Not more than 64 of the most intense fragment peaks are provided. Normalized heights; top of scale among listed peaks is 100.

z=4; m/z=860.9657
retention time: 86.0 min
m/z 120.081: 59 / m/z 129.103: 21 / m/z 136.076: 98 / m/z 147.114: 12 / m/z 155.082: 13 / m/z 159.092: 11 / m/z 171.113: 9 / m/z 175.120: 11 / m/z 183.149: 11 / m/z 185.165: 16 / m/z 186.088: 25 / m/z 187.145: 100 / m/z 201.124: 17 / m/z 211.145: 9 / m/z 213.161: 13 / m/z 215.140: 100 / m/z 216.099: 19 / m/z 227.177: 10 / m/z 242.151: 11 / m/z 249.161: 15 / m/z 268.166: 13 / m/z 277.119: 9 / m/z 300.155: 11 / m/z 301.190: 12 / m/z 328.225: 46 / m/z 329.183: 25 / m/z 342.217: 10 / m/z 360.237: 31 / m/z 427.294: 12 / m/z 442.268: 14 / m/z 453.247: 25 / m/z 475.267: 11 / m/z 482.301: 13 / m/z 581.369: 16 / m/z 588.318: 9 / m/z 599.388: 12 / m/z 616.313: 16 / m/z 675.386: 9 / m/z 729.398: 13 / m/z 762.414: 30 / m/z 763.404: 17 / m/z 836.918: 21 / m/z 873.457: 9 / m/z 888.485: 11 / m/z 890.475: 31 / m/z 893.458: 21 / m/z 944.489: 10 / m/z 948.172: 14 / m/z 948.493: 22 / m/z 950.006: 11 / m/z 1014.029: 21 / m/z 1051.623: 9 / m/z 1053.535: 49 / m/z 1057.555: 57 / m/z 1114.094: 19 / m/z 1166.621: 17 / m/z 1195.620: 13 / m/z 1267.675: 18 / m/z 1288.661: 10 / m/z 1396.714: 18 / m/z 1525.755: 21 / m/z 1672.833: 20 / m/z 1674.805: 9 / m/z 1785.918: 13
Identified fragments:
  147.114 y1
  360.237 y3
  475.267 y4
  159.092 y4+++
  675.386 y6
  762.414 y7
  890.475 y8
  1053.535 y9
  1166.621 y10
  1267.675 y11
  1396.714 y12
  1525.755 y13
  1672.833 y14
  836.918 y14++
  1785.918 y15
  893.458 y15++
  950.006 y16++
  1014.029 y18++
  1057.555 y19++
  1114.094 y20++
  1195.620 y21++
  948.172 y26+++
  215.140 b2
  328.225 b3
  427.294 b4
  599.388 b6
  1051.623 b11
  129.103 y1-H2O
  873.457 y8-NH3
  581.369 b6-H2O
  187.145 a2
  155.082 int(PG)
  171.113 int(GL)
  185.165 int(LV-CO)
  186.088 int(GQ)
  201.124 int(VT)
  213.161 int(LV)
  216.099 int(QS)
  227.177 int(LL)
  242.151 int(GAI)
  268.166 int(PGL)
  277.119 int(FE)
  329.183 int(ISGA)
  453.247 int(PGLGQ)
  616.313 int(PGLGQY)
  120.081 Imm-F
  136.076 Imm-Y
ID: TLLVTAPGLGQYISGAILFEETLYQSTVDGRK
Assignment confidence: high
Modifications: none | Formula: C156H250N38O49 | Calculated monoisotopic mass: 3439.8239 Da | Share of listed intensity explained: 85% | Bonds covered: 22 of 31 | Measured neutral mass: 3439.834 Da | Residues the ladder does not order: T1-L2, T5-A6, P7-Q11, G15-A16, T27-V28, G30-R31

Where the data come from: Digestion enzyme: trypsin. Fragmented using HCD.